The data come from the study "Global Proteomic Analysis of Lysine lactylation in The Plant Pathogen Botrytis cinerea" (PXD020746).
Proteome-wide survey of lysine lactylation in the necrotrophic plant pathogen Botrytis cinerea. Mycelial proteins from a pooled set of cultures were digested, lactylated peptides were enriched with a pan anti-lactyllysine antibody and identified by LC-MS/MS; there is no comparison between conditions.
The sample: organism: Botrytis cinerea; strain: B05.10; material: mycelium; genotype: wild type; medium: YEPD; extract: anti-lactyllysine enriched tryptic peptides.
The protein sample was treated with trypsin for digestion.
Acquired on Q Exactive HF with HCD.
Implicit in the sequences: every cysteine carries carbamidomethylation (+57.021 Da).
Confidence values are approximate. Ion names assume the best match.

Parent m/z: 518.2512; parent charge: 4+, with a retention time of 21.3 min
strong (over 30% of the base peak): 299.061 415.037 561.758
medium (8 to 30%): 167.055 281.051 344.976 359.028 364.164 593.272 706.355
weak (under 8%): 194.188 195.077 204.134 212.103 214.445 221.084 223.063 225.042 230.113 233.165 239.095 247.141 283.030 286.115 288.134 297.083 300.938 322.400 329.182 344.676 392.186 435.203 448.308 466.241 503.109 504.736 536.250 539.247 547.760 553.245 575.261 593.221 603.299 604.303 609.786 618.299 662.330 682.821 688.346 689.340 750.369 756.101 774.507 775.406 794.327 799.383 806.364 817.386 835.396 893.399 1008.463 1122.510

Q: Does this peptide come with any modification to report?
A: None to report.

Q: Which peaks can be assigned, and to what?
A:
m/z 204.134: y(2)
m/z 364.164: y(3)
m/z 435.203: y(4)
m/z 536.250: y(5)
m/z 593.272: y(6)
m/z 706.355: y(7)
m/z 835.396: y(8)
m/z 230.113: b(2)
m/z 329.182: b(3)
m/z 466.241: b(4)
m/z 603.299: b(5)
m/z 750.369: b(6)
m/z 1008.463: b(9)
m/z 504.736: b(9)^2
m/z 1122.510: b(10)
m/z 561.758: b(10)^2
m/z 618.299: b(11)^2
m/z 682.821: b(12)^2
m/z 575.261: y(6)-H2O
m/z 288.134: y(6)-H2O^2
m/z 688.346: y(7)-H2O
m/z 344.676: y(7)-H2O^2
m/z 817.386: y(8)-H2O
m/z 212.103: b(2)-H2O
m/z 553.245: b(10)-NH3^2
m/z 609.786: b(11)-NH3^2
m/z 286.115: int. GNN

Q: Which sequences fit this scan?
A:
* TQVHHFSGNNIELGTACGK | confident, 99%

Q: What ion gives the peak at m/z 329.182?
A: The ion at m/z 329.182 is b(3), corresponding to the first 3 residues (TQV), charge 1+.

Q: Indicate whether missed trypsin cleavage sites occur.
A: None.

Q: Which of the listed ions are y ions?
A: y2, y3, y4, y5, y6, y7 and y8.